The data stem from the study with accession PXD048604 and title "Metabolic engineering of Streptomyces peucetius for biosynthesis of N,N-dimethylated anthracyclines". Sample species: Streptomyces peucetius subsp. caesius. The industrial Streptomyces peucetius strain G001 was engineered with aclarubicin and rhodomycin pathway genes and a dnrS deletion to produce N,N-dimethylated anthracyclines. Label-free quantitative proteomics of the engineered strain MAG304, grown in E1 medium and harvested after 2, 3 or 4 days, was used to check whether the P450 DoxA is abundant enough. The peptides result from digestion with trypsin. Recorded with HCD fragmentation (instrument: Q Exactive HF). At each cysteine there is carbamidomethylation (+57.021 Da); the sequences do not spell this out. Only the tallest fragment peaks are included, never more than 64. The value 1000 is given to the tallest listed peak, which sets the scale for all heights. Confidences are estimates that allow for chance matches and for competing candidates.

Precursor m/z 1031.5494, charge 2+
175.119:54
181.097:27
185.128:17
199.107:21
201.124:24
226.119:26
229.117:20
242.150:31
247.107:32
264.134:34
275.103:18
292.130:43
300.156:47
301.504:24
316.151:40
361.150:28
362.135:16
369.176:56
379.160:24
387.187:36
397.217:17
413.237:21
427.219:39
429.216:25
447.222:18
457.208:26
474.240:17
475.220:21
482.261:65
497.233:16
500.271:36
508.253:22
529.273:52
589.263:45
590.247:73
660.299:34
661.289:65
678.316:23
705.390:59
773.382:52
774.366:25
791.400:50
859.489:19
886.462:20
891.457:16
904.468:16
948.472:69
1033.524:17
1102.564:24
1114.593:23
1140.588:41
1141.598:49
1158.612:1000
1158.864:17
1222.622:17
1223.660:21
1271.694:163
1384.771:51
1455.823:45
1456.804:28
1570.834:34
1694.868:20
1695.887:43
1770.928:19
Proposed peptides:
* QYSLDALIPIGGEGTLTASR	99%
Modifications: none | Molecular formula: C90H148N24O31 | Theoretical neutral mass: 2061.0742 Da | Explained intensity: 77% | Backbone bonds with an ion: 11 of 19 | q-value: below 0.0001
Fragment matches:
175.119 → y(1)
705.390 → y(7)
891.457 → y(9)
948.472 → y(10)
1158.612 → y(12)
1271.694 → y(13)
1384.771 → y(14)
1455.823 → y(15)
1570.834 → y(16)
1770.928 → y(18)
292.130 → b(2)
379.160 → b(3)
678.316 → b(6)
791.400 → b(7)
904.468 → b(8)
1114.593 → b(10)
1140.588 → y(12)-18
1141.598 → y(12)-17
275.103 → b(2)-17
361.150 → b(3)-18
362.135 → b(3)-17
474.240 → b(4)-18
475.220 → b(4)-17
589.263 → b(5)-18
590.247 → b(5)-17
660.299 → b(6)-18
661.289 → b(6)-17
773.382 → b(7)-18
774.366 → b(7)-17
886.462 → b(8)-18
264.134 → a(2)
185.128 → int. AL
201.124 → int. SL
229.117 → int. LD
300.156 → int. LDA
316.151 → int. SLD
387.187 → int. SLDA
413.237 → int. LDAL